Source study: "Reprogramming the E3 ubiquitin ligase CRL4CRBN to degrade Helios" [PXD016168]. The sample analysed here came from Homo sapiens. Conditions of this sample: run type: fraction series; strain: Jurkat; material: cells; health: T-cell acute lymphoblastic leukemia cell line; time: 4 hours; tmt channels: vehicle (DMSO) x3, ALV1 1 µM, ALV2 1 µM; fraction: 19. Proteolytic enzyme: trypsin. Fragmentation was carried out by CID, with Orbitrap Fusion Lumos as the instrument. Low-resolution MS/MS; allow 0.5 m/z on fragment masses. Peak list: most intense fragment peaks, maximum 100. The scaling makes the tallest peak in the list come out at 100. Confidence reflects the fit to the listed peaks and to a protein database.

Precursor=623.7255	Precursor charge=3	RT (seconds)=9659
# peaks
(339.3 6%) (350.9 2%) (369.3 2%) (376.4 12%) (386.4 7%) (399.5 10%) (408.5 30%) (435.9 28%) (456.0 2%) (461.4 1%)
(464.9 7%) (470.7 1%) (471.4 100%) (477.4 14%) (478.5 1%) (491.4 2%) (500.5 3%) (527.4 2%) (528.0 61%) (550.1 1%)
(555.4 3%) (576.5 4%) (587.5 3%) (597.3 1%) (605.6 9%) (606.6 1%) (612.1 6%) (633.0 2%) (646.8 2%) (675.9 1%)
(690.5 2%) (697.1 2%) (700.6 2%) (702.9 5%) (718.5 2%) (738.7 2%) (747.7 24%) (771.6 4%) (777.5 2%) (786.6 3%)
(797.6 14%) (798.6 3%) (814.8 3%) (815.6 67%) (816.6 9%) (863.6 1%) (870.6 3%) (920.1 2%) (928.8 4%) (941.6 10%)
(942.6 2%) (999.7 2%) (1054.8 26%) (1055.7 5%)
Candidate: (+229.16)-AAQSLAVALPLQTK(+229.16) [almost certain]
Modifications: a TMT 6/10/11-plex tag on the N-terminus and a TMT 6/10/11-plex tag on K14 | Theoretical neutral mass: 1868.1501 Da | Precursor error: +2.5 ppm | Explained intensity: 84% | Bonds covered: 8 of 13 | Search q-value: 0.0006 | From protein: Pleiotropic regulator 1 (PLRG1, O43660) | Organism: Homo sapiens | Measured neutral mass: 1868.155 Da | Specificity: one end was not made by the enzyme
Marked peaks: 471.4 [b8++], 815.6 [y5+], 528.0 [b9++], 408.5 [y5++], 435.9 [b7++], 1054.8 [b9+], 747.7 [b13++], 477.4 [y2+], 797.6 [y5-H2O+], 376.4 [y1+], 941.6 [b8+], 816.6 [y5+ 13C], 605.6 [y3+], 464.9 [y6++], 1055.7 [b9+ 13C], 771.6 [b6+], 928.8 [y6+], 870.6 [b7+], 718.5 [y4+], 999.7 [y7+], 942.6 [b8+ 13C], 606.6 [y3+ 13C], 478.5 [y2+ 13C]